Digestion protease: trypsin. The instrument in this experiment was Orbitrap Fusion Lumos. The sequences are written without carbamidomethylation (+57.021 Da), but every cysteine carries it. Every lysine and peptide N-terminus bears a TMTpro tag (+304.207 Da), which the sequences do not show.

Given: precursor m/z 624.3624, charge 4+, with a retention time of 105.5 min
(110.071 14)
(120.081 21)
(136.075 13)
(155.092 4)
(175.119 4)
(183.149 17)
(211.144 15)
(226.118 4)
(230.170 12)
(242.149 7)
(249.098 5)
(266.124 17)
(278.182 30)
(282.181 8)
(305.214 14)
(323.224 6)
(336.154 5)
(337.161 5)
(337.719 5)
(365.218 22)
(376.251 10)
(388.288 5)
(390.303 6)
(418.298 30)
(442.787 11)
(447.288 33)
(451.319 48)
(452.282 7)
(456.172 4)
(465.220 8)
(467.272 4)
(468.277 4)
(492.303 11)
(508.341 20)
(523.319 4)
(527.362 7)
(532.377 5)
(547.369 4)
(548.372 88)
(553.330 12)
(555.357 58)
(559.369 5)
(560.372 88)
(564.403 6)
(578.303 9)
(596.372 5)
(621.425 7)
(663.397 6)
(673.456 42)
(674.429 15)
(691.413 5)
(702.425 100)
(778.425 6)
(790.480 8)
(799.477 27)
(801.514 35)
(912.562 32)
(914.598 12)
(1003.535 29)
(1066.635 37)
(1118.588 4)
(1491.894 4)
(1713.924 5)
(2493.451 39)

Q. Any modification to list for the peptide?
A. None to report.

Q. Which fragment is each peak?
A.
- y1 +K, 451.319
- y2 +P, 548.372
- y3 +D, 663.397
- y4 +D, 778.425
- y6 +PQ, 1003.535
- b1 +A, 376.251
- b2 +A, 447.288
- b3 +L, 560.372
- b4 +L, 673.456
- b5 +Q, 801.514
- b6 +L, 914.598
- b11, 1491.894
- a3, 532.377
- AQH internal, 337.161
- PQDD internal, 456.172
- AQHQ internal, 465.220
- immonium H, 110.071
- whole tag, 305.214

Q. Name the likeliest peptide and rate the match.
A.
- AALLQLLAQHQPQDDPK	near certain

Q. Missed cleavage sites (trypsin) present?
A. No site was missed.

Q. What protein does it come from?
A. Cyclin-dependent kinase 13 (Cdk13, Q69ZA1), residues 1299 to 1315.

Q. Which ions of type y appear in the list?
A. y1, y2, y3, y4 and y6.